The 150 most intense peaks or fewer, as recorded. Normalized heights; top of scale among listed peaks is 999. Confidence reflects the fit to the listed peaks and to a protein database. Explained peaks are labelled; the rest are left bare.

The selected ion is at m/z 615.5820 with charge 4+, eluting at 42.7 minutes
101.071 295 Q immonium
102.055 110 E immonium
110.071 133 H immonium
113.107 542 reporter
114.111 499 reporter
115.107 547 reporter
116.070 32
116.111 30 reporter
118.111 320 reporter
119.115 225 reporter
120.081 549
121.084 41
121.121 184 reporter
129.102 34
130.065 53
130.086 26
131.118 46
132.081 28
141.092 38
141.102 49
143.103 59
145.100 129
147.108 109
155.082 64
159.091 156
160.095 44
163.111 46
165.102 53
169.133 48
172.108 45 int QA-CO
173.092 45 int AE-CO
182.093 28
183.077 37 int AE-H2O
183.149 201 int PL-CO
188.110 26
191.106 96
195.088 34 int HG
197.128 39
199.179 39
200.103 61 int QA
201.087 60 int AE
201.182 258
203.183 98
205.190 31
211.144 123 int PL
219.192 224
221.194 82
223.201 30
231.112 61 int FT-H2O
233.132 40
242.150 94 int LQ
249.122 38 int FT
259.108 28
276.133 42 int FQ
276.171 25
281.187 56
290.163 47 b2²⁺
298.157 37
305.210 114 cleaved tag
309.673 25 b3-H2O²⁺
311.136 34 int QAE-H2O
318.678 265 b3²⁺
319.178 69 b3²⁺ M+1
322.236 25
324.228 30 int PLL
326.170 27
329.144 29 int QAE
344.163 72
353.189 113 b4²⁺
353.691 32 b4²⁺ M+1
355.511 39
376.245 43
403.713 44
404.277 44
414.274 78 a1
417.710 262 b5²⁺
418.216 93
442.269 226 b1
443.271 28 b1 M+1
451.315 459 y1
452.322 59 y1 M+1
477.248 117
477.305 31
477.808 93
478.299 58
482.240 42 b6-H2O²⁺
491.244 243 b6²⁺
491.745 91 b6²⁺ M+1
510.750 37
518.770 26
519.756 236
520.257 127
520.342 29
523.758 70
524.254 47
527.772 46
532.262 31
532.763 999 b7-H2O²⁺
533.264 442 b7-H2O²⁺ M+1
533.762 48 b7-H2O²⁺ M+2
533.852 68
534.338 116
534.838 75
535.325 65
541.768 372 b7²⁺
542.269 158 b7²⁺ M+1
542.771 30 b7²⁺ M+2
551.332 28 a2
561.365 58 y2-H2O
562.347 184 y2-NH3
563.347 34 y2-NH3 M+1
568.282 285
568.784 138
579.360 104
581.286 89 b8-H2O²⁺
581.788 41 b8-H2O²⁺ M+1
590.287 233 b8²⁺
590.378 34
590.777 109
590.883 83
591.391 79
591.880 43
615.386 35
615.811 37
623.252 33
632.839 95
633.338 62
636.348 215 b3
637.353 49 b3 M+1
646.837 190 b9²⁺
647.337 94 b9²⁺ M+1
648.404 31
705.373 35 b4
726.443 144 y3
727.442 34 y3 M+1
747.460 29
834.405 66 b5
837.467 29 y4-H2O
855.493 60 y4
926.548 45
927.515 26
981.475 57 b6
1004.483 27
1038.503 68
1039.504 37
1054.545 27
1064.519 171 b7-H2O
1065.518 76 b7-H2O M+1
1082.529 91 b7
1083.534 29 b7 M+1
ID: (+304.21)-HHGS(-18.01)EFTPLLQAEFQK(+304.21) (0.85)
Mods: an iTRAQ 8-plex tag on the N-terminus, dehydration on S4 and an iTRAQ 8-plex tag on K16
Monoisotopic mass: 2458.3219 Da
Share of listed intensity explained: 63%
Bonds covered: 12 of 15
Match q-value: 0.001
Neutral mass: 2458.299 Da
Stretches of unproven order: L10-A12, F14-Q15

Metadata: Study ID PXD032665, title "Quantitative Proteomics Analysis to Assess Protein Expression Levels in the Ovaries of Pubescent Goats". Species of origin: Capra hircus. Sample conditions: strain: Anhui white goat; material: ovary; itraq mix: prepubertal and pubertal ovaries. Protease used: trypsin. Spectra from Q Exactive HF.